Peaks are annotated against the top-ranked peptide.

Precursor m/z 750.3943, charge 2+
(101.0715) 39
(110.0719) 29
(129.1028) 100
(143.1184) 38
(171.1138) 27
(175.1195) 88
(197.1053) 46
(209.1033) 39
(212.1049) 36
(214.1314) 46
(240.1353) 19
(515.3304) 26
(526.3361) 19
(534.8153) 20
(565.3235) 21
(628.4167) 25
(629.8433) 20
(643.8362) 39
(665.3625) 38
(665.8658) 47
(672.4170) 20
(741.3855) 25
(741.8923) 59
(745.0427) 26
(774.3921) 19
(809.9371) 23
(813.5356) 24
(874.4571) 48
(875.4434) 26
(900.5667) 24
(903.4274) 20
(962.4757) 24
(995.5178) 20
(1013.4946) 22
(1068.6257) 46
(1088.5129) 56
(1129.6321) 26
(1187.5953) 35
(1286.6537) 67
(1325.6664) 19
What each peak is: y1 +R at 175.1195, y7 at 875.4434, y8 +S at 962.4757, y11 +PNL at 1286.6537, y11^2+ at 643.8362, b2 +GR at 214.1314, b9 at 1013.4946, b12 +QLA at 1325.6664, b2-NH3 at 197.1053, p-H2O^2+ at 741.3855, Q immonium at 101.0715
Hits: {"GRPNLSQMEQLAR": "very likely, 85%"}
Formula: C61H106N22O20S | Theoretical neutral mass: 1498.7674 Da | Precursor mass error: +4.4 ppm | Bonds covered: 5 of 12 | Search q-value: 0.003 | Protein match: Glutamate 5-kinase (proB, A0A1M6FHX1) | Position in protein: 27-39 | Precursor neutral mass: 1498.774 Da | Peptide ends: one end was not made by the enzyme

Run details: Sample: Desulfofundulus sp. TPOSR. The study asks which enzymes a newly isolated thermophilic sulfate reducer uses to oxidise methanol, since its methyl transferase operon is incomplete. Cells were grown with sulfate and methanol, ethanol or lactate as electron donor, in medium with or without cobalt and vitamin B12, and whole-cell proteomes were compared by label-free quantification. Experimental condition: strain: TPOSR (DSM 110707); genome: GCF_011393055.1; material: cells; treatment: lactate (20 mM) as electron donor; time: mid-exponential phase. The sample was digested using trypsin. The instrument in this experiment was Orbitrap Exploris 480; ions were fragmented by HCD.